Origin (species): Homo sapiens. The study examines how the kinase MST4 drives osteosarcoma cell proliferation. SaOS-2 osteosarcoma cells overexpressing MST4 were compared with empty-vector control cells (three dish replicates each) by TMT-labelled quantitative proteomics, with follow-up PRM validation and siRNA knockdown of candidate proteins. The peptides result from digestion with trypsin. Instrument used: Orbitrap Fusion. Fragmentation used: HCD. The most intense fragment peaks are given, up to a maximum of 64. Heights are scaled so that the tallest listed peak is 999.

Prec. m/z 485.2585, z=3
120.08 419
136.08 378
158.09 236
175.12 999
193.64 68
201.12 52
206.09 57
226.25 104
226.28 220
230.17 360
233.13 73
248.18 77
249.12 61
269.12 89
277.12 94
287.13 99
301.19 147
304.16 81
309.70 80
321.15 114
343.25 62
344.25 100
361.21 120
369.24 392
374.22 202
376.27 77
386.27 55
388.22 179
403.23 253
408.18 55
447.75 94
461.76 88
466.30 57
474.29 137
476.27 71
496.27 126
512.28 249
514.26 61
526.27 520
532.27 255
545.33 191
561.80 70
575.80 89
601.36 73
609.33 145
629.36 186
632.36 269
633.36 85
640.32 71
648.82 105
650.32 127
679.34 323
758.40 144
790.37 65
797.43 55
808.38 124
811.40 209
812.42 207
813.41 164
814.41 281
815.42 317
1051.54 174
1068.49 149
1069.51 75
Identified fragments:
175.12 → y1
304.16 → y2
403.23 → y3
532.27 → y4
679.34 → y5
808.38 → y6
1068.49 → y8
386.27 → b1
193.64 → b1^2
388.22 → b4^2
461.76 → b5^2
1051.54 → b6
526.27 → b6^2
575.80 → b7^2
640.32 → b8^2
158.09 → y1-17
287.13 → y2-17
514.26 → y4-18
790.37 → y6-18
466.30 → b2-17
629.36 → b3-17
758.40 → b4-17
249.12 → int(EF-28)
277.12 → int(EF)
120.08 → imm(F)
136.08 → imm(Y)
230.17 → cleaved tag
Assignment: [TMT6plex]-RPYEFEVER (prob. 0.99)
Mods: a TMT 6/10/11-plex tag on the N-terminus | Chemical formula: C63[13C]4H101N16[15N]O19 | Calculated mass: 1452.7564 Da | Matched intensity: 52% | Backbone bonds with an ion: 7 of 8 | Organism: Homo sapiens | Neutral mass: 1452.754 Da | Residues the ladder does not order: P2-Y3